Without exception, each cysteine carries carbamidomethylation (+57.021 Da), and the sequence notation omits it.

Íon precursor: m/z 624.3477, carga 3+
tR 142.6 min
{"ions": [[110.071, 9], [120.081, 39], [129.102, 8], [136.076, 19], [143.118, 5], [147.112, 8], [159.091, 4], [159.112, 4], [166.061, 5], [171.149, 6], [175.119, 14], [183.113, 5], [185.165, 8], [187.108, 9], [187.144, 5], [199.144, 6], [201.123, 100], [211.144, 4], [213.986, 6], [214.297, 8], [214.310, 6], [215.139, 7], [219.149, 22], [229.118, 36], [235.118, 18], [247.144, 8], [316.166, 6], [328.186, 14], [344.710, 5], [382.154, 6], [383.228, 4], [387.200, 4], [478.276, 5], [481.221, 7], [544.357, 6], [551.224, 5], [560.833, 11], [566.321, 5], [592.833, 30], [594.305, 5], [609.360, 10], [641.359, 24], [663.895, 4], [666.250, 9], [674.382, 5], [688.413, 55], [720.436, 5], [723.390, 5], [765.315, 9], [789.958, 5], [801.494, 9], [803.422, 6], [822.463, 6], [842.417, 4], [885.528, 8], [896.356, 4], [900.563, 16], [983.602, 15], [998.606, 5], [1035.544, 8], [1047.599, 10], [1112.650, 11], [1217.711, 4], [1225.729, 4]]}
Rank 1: DVVIYPHM[+15.9949]VIPLFVGR (near certain, 98%)
Modifications: oxidation on M8
Formula: C89H139N21O21S
Precursor error: +2.0 ppm
Intensity explained: 42%
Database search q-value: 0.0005
Observed mass: 1870.021 Da
Residues the ladder does not order: D1-Y5, P11-L12, F13-G15
Annotation: 110.071 [imm. H], 120.081 [imm. F], 136.076 [imm. Y], 175.119 [y1+], 187.108 [a2+], 344.710 [y6++], 382.154 [int PHM[+15.9949]], 478.276 [y4+], 481.221 [int PHM[+15.9949]V], 560.833 [y10-CH4SO++], 592.833 [y10++], 594.305 [int PHM[+15.9949]VI], 609.360 [y11-CH4SO++], 641.359 [y11++], 688.413 [y6+], 801.494 [y7+], 900.563 [y8+], 983.602 [y9-CH4SO+], 1047.599 [y9+], 1217.711 [y11-CH4SO+]

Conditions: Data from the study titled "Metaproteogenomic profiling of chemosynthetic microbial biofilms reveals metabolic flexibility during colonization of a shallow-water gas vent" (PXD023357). Metaproteogenomic study of filamentous chemosynthetic microbial biofilms at a shallow-water CO2/H2S gas vent, comparing a young biofilm (grown 4 days on glass slides) with an established filament community on rocks. One sample of each stage was analysed by label-free metaproteomics, with metagenomes used for protein identification. Recorded for this sample: organism: microbial mat metagenome (Epsilon- and Gammaproteobacteria); material: filamentous microbial biofilm; setting: shallow-water marine gas vent, about 3 m depth; extract: total protein, Laemmli buffer and urea, in-gel trypsin digest; method: label-free nanoLC-MS/MS, C18, Q Exactive HF, data-dependent acquisition. Digested with trypsin.